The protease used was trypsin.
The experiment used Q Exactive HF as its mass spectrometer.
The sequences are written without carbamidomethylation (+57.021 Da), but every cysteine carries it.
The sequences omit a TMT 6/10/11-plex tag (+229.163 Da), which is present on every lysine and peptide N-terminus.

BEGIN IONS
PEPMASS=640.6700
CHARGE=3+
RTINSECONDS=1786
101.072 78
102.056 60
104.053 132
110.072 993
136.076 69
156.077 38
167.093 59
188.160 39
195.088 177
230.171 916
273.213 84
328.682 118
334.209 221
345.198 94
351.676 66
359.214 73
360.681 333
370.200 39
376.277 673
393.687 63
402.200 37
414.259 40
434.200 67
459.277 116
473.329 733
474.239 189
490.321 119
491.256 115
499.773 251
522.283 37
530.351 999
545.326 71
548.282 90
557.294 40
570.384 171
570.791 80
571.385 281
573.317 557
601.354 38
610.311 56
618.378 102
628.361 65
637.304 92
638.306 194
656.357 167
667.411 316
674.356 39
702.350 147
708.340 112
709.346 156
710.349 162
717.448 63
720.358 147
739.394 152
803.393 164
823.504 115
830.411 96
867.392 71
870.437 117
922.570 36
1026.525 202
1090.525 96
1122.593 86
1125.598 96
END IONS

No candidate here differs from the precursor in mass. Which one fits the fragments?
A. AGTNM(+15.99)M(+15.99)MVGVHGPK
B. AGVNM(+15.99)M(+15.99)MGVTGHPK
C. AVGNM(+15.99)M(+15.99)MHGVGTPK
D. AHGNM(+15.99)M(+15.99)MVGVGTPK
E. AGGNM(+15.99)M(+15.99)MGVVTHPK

Which one? A, AGTNM(+15.99)M(+15.99)MVGVHGPK. Per candidate, the matched b and y ions number 11 for A, 4 for B, 2 for C, 2 for D and 2 for E.

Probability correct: 0.98
Ion assignments:
y1 +K 376.277
y2 +P 473.329
y3 +G 530.351
y4 +H 667.411
y4(2+) 334.209
y6 +GV 823.504
y7 +V 922.570
b3 +AGT 459.277
b4 +N 573.317
b5 +M(+15.99) 720.358
b6 +M(+15.99) 867.392
b5-64 656.357
b5-18 702.350
b6-64 803.393
b9-64 1090.525
a1 273.213
a4 545.326
int HG-28 167.093
int HG 195.088
immonium M 104.053
immonium H 110.072
cleaved tag 230.171